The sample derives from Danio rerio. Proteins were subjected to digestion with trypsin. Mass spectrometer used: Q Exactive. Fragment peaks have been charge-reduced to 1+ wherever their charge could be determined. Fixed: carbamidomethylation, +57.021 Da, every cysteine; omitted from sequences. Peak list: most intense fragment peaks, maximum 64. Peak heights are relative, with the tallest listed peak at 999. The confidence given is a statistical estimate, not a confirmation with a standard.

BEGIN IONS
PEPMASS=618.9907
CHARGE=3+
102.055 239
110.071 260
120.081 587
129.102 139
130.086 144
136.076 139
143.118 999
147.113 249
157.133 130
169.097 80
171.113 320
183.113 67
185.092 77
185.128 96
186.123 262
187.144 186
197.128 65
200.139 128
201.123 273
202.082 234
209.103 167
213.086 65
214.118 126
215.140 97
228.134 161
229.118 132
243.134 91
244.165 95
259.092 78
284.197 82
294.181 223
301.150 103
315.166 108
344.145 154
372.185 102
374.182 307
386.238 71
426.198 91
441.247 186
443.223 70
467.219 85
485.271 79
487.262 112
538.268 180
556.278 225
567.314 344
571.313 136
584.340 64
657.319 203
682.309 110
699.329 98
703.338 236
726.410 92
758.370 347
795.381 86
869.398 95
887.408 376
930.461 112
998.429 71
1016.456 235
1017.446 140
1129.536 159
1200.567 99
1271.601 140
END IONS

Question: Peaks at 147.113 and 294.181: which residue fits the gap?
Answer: The observed gap, 147.068, agrees with the residue mass of phenylalanine (F), 147.068.

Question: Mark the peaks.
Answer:
mz,ion
143.118,a2
120.081,imm F
887.408,y7
758.370,y6
567.314,b6-NH3
171.113,b2
201.123,LS internal
186.123,NV-CO internal
147.113,y1
102.055,imm E
1016.456,y8
202.082,SN internal
556.278,y4
294.181,y2
657.319,y5
441.247,y3
538.268,y4-H2O
1129.536,y9
130.086,y1-NH3
1271.601,y11
129.102,y1-H2O
157.133,AI-CO internal
214.118,NV internal
315.166,LSN internal
301.150,SNV internal
372.185,SNVA internal
1200.567,y10
215.140,IE-CO internal
185.128,AI internal
869.398,y7-H2O
726.410,b8
243.134,IE internal
284.197,b3
485.271,b5
259.092,EE internal
998.429,y8-H2O
183.113,LS-H2O internal
584.340,b6

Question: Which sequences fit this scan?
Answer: GILSNVAAIEETTDFFK (prob. 99%)

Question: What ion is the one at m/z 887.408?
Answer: m/z 887.408 is labelled y7, which refers to the last 7 residues (ETTDFFK), charge 1+.

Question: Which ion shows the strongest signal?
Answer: What appears at m/z 143.118 is a2, namely the first 2 residues (GI), charge 1+, minus CO.